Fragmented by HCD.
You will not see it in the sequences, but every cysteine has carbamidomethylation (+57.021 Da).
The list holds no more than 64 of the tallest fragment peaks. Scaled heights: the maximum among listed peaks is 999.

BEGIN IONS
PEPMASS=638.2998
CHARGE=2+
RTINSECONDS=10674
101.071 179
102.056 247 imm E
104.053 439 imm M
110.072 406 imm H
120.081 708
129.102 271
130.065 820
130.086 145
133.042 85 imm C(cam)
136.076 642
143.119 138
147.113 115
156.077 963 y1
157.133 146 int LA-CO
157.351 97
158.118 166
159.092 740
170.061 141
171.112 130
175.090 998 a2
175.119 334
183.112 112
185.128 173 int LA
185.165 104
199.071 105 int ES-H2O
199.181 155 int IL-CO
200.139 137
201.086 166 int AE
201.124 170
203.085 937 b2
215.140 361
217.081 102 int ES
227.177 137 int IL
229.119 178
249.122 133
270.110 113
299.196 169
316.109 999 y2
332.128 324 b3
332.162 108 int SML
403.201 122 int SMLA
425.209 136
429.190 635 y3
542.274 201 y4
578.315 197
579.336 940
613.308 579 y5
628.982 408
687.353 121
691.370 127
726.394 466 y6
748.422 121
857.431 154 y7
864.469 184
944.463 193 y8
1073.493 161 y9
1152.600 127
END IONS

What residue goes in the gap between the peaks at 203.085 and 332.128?
The residue matching the gap of 129.043 is glutamate (E), residue mass 129.043.

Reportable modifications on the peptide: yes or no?
The answer is no.

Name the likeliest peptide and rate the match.
1. MAESMLAILCH	99%